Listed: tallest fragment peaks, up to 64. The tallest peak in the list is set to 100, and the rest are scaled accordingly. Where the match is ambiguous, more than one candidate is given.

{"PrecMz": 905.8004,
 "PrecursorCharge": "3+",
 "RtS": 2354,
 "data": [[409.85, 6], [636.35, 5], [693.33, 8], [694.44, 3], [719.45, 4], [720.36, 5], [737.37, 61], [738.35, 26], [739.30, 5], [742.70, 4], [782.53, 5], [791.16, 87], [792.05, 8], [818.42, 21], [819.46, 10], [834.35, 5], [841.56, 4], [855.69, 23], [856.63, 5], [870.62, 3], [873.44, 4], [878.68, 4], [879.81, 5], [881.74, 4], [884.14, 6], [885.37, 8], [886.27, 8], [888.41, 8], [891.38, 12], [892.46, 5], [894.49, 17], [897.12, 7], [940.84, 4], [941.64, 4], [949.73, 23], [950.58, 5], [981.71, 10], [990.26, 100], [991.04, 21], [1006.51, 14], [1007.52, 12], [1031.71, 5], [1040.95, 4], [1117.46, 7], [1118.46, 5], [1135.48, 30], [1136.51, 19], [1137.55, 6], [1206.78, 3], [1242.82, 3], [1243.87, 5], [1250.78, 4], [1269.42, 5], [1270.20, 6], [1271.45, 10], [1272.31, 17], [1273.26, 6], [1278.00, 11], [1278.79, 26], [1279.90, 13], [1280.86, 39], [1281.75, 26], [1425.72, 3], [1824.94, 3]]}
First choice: [+304.2071]-LREDNK[+304.2071]TDEGPDTPSYNR
Estimated probability: 0.99
Theoretical neutral mass: 2714.3757 Da; Cleavages seen: 6 of 17; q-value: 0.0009; Measured neutral mass: 2714.379 Da; Order taken from the database: L1-D4, N5-D8, G10-D12, P14-N17
Explained peaks: 636.35 y5, 737.37 y6, 1006.51 y9, 1135.48 y10, 949.73 y14^2+, 818.42 b4, 409.85 b4^2+, 791.16 b8^2+, 855.69 b9^2+, 990.26 b12^2+, 1271.45 b17^2+, 719.45 y6-H2O, 720.36 y6-NH3, 834.35 y7-H2O, 1117.46 y10-H2O, 1031.71 b13-H2O^2+, 738.35 y6 isotope, 819.46 b4 isotope, 1136.51 y10 isotope

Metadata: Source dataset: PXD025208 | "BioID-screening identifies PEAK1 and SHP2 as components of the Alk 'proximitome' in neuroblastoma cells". The sample was prepared from Homo sapiens. The study used BioID proximity labelling to identify proteins near the receptor tyrosine kinase ALK in neuroblastoma cells. Cells expressing inducible ALK-BirA* fusions were stimulated with ALKAL ligands with or without the ALK inhibitor lorlatinib. Biotinylated proteins were pulled down and quantified by TMT multiplexing. Digestion of the proteins employed trypsin. Mass spectrometer Orbitrap Fusion Lumos, fragmentation CID. Expect fragment mass errors of up to 0.5 m/z.